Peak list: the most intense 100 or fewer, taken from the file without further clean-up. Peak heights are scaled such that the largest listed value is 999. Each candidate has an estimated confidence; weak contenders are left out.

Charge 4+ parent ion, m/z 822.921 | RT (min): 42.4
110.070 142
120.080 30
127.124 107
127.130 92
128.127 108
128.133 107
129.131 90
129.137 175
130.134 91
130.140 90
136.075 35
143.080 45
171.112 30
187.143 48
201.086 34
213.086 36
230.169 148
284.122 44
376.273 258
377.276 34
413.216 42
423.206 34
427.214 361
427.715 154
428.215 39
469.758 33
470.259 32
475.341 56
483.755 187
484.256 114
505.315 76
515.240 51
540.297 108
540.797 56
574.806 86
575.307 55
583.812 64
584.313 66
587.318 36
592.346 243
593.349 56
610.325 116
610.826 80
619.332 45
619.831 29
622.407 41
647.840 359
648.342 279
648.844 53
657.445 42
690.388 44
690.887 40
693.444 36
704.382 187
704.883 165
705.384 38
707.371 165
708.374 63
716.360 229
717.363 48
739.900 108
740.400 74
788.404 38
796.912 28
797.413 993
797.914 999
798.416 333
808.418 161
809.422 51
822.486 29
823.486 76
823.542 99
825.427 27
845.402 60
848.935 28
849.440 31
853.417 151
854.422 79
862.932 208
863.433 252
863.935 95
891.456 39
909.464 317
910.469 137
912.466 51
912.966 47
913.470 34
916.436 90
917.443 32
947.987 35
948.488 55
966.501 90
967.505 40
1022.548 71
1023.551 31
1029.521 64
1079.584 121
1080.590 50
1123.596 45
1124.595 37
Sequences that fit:
* (+229.16)-DLEEHIISAGLADMVAAAETITTDSEK(+229.16) - high
Mods: a TMT 6/10/11-plex tag on the N-terminus and a TMT 6/10/11-plex tag on K27; Formula: C135[13C]8H236N32[15N]2O51S; Intensity explained: 89%; Backbone bonds with an ion: 22 of 26; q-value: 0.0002
Fragment annotation:
110.070 → immonium H
127.124 → tag reporter
127.130 → tag reporter
128.127 → tag reporter
128.133 → tag reporter
129.131 → tag reporter
129.137 → tag reporter
130.134 → tag reporter
130.140 → tag reporter
143.080 → AA internal
171.112 → GL internal
201.086 → AE internal
230.169 → cleaved tag
376.273 → y1
377.276 → y1 M+1
427.214 → b5++
427.715 → b5++ M+1
428.215 → b5++ M+2
483.755 → b6++
484.256 → b6++ M+1
505.315 → y2
540.297 → b7++
540.797 → b7++ M+1
574.806 → b8-H2O++
575.307 → b8-H2O++ M+1
583.812 → b8++
584.313 → b8++ M+1
587.318 → b3
592.346 → y3
593.349 → y3 M+1
610.325 → b9-H2O++
610.826 → b9-H2O++ M+1
619.332 → b9++
619.831 → b9++ M+1
647.840 → b10++
648.342 → b10++ M+1
648.844 → b10++ M+2
704.382 → b11++
704.883 → b11++ M+1
705.384 → b11++ M+2
707.371 → y4
708.374 → y4 M+1
716.360 → b4
717.363 → b4 M+1
739.900 → b12++
740.400 → b12++ M+1
788.404 → b13-H2O++
797.413 → b13++
797.914 → b13++ M+1
798.416 → b13++ M+2
808.418 → y5
809.422 → y5 M+1
825.427 → a5
853.417 → b5
854.422 → b5 M+1
862.932 → b14++
863.433 → b14++ M+1
863.935 → b14++ M+2
891.456 → y6-H2O
909.464 → y6
910.469 → y6 M+1
912.466 → b15++
912.966 → b15++ M+1
913.470 → b15++ M+2
947.987 → b16++
948.488 → b6-H2O
966.501 → b6
967.505 → b6 M+1
1022.548 → y7
1023.551 → y7 M+1
1079.584 → b7
1080.590 → b7 M+1
1123.596 → y8
1124.595 → y8 M+1

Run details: The digestion used trypsin. The method of fragmentation was HCD.